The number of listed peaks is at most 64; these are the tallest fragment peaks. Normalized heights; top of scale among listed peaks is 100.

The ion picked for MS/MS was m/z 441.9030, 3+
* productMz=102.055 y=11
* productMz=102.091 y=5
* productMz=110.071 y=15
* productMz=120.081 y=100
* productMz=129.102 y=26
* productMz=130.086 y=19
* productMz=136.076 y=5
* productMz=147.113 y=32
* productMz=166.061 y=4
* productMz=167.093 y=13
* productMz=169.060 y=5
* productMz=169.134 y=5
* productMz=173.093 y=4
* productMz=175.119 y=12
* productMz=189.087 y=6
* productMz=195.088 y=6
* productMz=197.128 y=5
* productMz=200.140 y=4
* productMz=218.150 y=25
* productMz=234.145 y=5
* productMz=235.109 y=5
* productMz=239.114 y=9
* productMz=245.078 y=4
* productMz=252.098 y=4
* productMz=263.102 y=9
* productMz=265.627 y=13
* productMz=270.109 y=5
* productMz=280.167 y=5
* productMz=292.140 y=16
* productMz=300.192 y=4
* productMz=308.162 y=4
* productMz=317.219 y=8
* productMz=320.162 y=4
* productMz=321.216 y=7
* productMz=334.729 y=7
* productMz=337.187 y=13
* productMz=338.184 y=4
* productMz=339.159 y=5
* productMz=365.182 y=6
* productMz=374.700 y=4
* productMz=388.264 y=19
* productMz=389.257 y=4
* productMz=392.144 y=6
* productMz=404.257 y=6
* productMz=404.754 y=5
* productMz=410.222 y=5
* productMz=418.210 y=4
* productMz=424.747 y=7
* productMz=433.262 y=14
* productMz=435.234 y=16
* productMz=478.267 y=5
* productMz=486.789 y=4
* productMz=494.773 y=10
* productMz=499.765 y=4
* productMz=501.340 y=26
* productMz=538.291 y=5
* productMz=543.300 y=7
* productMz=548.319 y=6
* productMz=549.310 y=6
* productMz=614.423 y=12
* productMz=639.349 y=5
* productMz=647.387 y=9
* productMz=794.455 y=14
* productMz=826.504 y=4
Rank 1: THPH(cam)FVIPYR
Estimated probability: 90%
Chemical formula: C63H90N18O14 | Calculated monoisotopic mass: 1322.6884 Da | Precursor mass error: -0.9 ppm | Share of listed intensity explained: 36% | Bonds covered: 8 of 9 | From protein: Amyloid-beta precursor protein (APP, P05067) | Protein positions: 107-116 | Observed mass: 1322.687 Da
Fragment assignments: imm H = 110.07 | imm F = 120.08 | imm Y = 136.08 | y1 = 175.12 | b2 = 239.11 | b4++ = 265.63 | y2 = 338.18 | b5++ = 339.16 | y3-NH3 = 418.21 | y3 = 435.23 | y7++ = 494.77 | y8++ = 543.30 | y4 = 548.32 | y5 = 647.39 | y6 = 794.46

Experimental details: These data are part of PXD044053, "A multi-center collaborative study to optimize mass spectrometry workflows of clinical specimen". Biological source: Homo sapiens. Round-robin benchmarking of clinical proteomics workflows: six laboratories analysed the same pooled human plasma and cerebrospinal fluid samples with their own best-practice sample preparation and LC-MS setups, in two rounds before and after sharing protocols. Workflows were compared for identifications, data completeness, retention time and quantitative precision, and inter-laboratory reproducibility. The peptides come from proteins digested with trypsin. Ion dissociation was performed by HCD.